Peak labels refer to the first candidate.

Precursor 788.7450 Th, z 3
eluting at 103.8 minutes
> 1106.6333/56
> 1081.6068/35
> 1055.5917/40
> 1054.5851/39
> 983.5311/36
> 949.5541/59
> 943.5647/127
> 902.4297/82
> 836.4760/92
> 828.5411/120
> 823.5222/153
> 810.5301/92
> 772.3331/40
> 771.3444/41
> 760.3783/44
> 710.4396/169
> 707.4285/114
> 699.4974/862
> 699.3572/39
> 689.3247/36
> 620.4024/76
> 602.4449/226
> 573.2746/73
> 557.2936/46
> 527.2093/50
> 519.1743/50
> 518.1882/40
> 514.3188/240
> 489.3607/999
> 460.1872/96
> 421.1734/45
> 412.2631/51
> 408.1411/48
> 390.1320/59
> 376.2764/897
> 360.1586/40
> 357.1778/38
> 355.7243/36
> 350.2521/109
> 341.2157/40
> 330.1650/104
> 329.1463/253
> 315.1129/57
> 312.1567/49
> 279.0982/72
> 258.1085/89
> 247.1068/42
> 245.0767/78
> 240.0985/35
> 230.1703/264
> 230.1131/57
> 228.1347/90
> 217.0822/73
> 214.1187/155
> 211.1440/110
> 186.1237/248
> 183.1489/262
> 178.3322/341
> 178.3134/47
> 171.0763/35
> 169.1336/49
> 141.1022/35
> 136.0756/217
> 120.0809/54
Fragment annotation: [(376.2764, "y_1 +K(tmt)"), (489.3607, "y_2 +L"), (602.4449, "y_3 +I"), (699.4974, "y_4 +P"), (350.2521, "y_4(2+)"), (828.5411, "y_5 +E"), (943.5647, "y_6 +D"), (1106.6333, "y_7 +Y"), (214.1187, "b_2 +NV"), (329.1463, "b_3 +D"), (460.1872, "b_4 +M"), (573.2746, "b_5 +L"), (902.4297, "b_8 +SEL"), (810.5301, "y_5-H2O"), (186.1237, "a_2"), (183.1489, "internal PI-CO"), (211.1440, "internal PI"), (217.0822, "internal SE"), (228.1347, "internal VQ"), (230.1131, "internal QE-CO"), (240.0985, "internal QE-H2O"), (245.0767, "internal DE"), (258.1085, "internal QE"), (279.0982, "internal YD"), (312.1567, "internal LSE-H2O"), (330.1650, "internal LSE"), (357.1778, "internal VQE"), (360.1586, "internal DML"), (390.1320, "internal EYD-H2O"), (408.1411, "internal EYD"), (421.1734, "internal QEY"), (136.0756, "imm Y"), (230.1703, "tag ion")]
First choice: NVDMLSELVQEYDEPILK(tmt), secure
Calculated monoisotopic mass: 2363.2133 Da
Precursor error: -0.1 ppm
Share of listed intensity explained: 73%
Bonds covered: 12 of 17
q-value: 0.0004
Source protein: Nucleosome assembly protein 1-like 4 (NAP1L4, Q99733)
Species: Homo sapiens
Stretches of unproven order: N1-V2, S6-L8, V9-E11

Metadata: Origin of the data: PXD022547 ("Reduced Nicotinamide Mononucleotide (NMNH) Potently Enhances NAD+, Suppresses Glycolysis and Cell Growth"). In terms of species, the sample is from Homo sapiens. Protein digestion was performed with trypsin. Measured on Orbitrap Fusion Lumos (HCD).